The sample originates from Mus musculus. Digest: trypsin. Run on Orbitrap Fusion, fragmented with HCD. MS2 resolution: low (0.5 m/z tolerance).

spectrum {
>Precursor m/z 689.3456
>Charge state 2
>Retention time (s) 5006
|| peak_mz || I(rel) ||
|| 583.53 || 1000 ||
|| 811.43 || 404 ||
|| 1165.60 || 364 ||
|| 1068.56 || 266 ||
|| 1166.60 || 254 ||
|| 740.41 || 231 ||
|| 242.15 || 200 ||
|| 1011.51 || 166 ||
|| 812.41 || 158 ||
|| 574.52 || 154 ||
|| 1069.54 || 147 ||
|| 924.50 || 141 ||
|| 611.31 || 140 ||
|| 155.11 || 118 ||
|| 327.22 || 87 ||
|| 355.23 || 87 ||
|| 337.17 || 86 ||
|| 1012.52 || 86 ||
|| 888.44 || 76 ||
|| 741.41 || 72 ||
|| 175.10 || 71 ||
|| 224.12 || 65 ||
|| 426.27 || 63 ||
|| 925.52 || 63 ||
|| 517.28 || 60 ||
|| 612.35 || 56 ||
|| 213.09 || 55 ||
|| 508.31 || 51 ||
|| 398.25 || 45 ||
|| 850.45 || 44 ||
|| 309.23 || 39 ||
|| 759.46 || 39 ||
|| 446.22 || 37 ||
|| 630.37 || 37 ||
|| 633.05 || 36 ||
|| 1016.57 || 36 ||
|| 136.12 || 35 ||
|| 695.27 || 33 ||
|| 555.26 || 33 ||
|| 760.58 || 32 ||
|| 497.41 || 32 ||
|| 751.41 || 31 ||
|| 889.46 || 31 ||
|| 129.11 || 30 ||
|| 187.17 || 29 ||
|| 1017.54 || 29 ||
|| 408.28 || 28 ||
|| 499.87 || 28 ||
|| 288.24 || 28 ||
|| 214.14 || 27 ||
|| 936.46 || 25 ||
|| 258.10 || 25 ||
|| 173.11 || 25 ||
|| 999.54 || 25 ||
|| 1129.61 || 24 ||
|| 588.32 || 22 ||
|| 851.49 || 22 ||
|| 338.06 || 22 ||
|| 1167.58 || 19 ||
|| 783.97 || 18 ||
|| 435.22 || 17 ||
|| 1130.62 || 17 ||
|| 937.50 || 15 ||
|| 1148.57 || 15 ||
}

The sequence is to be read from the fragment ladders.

Precursor m/z 689.3456 at 2+ works out to 1376.677 Da neutral mass.

y series read C-terminus first; origin at water plus a proton (19.018):
y1 175.10: +156.08 = R
y2 288.24: +113.14 = L/I
y4 508.31: +220.07 = perhaps G + Y (order unknown)
y5 611.31: +103.00 = C
y6 740.41: +129.10 = E
y7 811.43: +71.02 = A
y8 924.50: +113.07 = L/I
y9 1011.51: +87.01 = S
y10 1068.56: +57.05 = G
y11 1165.60: +97.04 = P
Gap from the last y ion to MH+: 212.08 = perhaps D + P, or L/I + V (order unknown)

Combined: [gap 212.08]PGSLAEC[gap 220.07]LR. These steps give only the mass of each gap. L = Leu or Ile.

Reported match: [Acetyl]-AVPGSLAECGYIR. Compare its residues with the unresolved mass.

212.08 = [Acetyl]-AV (calculated 212.116)
220.07 = GY (calculated 220.085)
Calculated mass 1376.676 Da; observed 1376.677 Da.

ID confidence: near certain
Matched peaks:
136.12 Y immonium
175.10 y(1)
213.09 b(2)
288.24 y(2)
426.27 a(5)
508.31 y(4)
574.52 y(11)-H2O^2
583.53 y(11)^2
611.31 y(5)
612.35 y(5) isotope
633.05 y(12)^2
740.41 y(6)
741.41 y(6) isotope
811.43 y(7)
812.41 y(7) isotope
924.50 y(8)
925.52 y(8) isotope
1011.51 y(9)
1012.52 y(9) isotope
1068.56 y(10)
1069.54 y(10) isotope
1148.57 y(11)-NH3
1165.60 y(11)
1166.60 y(11) isotope